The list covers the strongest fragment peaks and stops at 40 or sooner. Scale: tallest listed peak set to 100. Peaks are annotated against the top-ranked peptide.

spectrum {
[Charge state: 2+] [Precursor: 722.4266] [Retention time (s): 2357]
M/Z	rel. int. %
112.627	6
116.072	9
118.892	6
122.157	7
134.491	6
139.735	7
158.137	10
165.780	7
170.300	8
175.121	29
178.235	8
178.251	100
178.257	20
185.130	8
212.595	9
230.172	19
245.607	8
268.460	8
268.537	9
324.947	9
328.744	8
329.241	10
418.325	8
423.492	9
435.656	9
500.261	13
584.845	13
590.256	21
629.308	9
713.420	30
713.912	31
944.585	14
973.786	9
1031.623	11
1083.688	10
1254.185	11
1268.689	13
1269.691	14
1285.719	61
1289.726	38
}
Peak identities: 175.12: y(1) | 500.26: y(4) | 629.31: y(5) | 329.24: b(1) | 944.59: b(4) | 1031.62: b(5) | 584.85: b(6)²⁺ | 713.42: prec-H2O²⁺ | 713.91: prec-NH3²⁺ | 230.17: whole tag
ID: (+229.16)-VK(+229.16)EESHTR (almost certain)
Elemental formula: C56[13C]8H108N16[15N]2O19; Theoretical neutral mass: 1442.8247 Da; Precursor mass error: +9.6 ppm; Intensity explained: 28%; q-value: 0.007; Observed mass: 1442.839 Da; Order not shown by the fragments: K2-E3

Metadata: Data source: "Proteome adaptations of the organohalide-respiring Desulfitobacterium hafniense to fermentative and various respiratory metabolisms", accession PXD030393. The sample was taken from Desulfitobacterium hafniense DCB-2. Digestion: trypsin. Data were collected with HCD fragmentation on Orbitrap Fusion Lumos.